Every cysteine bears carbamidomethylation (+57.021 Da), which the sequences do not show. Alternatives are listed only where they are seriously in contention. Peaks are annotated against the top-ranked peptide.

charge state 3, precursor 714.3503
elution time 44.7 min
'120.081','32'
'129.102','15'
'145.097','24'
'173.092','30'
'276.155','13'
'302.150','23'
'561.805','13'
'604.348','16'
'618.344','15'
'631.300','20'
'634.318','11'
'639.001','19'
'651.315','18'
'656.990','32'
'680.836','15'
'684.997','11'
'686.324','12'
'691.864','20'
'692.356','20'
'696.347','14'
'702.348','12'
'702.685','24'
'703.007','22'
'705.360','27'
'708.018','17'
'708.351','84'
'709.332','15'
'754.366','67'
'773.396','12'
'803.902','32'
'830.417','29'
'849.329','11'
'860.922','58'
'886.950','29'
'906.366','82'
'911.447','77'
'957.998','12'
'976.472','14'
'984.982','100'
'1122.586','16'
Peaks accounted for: F immonium (120.08) | y1-H2O (129.10) | a2 (145.10) | b2 (173.09) | y2 (276.16) | b3-H2O (302.15) | b10²⁺ (561.81) | b11²⁺ (618.34) | y11²⁺ (631.30) | b6 (634.32) | y17³⁺ (656.99) | y12²⁺ (680.84) | parent-H2O³⁺ (708.35) | y13²⁺ (754.37) | y14²⁺ (803.90) | y15²⁺ (860.92) | y8 (906.37) | y16²⁺ (911.45) | y17-NH3²⁺ (976.47) | y17²⁺ (984.98) | b10 (1122.59)
Leading candidate: ATFTNVFVKNIGDDIDDEK
Probability correct: 99%
Close rivals: none found
Modifications: none
Formula: C94H145N23O34
Calculated mass: 2140.0324 Da
Matched intensity: 69%
Bonds covered: 10 of 18
Precursor neutral mass: 2140.029 Da
Order taken from the database: A1-T2, K9-N10, G12-D17, E18-K19

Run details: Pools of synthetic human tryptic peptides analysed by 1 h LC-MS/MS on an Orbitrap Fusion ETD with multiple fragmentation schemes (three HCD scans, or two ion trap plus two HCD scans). Sample details: run type: standard. The technique used to fragment the peptides was HCD. The sample consists of synthetic peptides.